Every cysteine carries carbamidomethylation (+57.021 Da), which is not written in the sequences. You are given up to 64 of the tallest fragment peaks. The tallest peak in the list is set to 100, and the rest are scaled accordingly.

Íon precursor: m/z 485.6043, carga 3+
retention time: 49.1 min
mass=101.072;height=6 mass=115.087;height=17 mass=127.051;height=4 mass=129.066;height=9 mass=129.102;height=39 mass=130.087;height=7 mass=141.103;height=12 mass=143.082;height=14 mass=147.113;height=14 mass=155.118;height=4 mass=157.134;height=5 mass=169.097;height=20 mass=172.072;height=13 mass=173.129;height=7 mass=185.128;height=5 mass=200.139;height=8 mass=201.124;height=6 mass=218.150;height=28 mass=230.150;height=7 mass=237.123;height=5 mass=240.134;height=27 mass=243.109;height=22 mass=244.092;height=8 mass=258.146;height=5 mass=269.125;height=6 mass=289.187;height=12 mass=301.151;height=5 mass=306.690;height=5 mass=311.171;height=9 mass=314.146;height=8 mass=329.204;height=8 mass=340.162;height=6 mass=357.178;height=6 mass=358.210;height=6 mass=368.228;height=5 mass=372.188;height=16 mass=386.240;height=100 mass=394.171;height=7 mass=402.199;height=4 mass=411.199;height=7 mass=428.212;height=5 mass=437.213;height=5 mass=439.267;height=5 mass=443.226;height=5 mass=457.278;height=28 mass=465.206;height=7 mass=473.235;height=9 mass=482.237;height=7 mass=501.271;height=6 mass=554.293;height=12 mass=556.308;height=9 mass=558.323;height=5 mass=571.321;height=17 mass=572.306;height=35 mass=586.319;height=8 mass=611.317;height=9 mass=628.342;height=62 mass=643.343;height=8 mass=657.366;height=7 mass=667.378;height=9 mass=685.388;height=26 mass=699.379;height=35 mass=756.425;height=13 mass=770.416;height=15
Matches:
1) VTKGDALAAGNAPAAK - confident, 99%
Monoisotopic mass: 1453.7889 Da; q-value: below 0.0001; From protein: Dihydrolipoyllysine-residue succinyltransferase component of 2-oxoglutarate dehydrogenase complex (odhB, A0A0H3LYV3); Residues: 145-160; Precursor neutral mass: 1453.791 Da; Order not fixed by the main ion series: V1-T2, K3-G4, A12-P13
What each peak is:
| m/z | ion |
|---|---|
| 386.24 | b4 |
| 628.34 | y7 |
| 129.10 | y1-H2O |
| 699.38 | y8 |
| 572.31 | b6 |
| 218.15 | y2 |
| 457.28 | y5 |
| 240.13 | internal APA |
| 685.39 | b7 |
| 243.11 | internal AGN |
| 169.10 | internal AP |
| 571.32 | y6 |
| 115.09 | internal AA-CO |
| 372.19 | internal KGDA |
| 770.42 | y9 |
| 147.11 | y1 |
| 143.08 | internal AA |
| 756.43 | b8 |
| 172.07 | internal GN |
| 289.19 | y3 |
| 141.10 | internal AP-CO |
| 554.29 | b6-H2O |
| 667.38 | b7-H2O |
| 611.32 | y7-NH3 |
| 311.17 | internal APAA |
| 129.07 | internal AG |
| 314.15 | internal AAGN |
| 200.14 | y2-H2O |
| 244.09 | internal GDA |
| 130.09 | y1-NH3 |
| 173.13 | a2 |
| 230.15 | internal TK |
| 201.12 | b2 |
| 357.18 | internal GDAL |
| 340.16 | internal GNAP |
| 501.27 | b5 |
| 101.07 | internal AG-CO |
| 301.15 | internal KGD |
| 368.23 | b4-H2O |
| 185.13 | internal AL |
| 157.13 | internal AL-CO |
| 402.20 | internal TKGD |

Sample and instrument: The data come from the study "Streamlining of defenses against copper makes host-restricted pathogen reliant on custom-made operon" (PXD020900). The biological source of the sample is Bordetella bronchiseptica. Protein digestion was performed with trypsin. What were the spectra measured on? Q Exactive.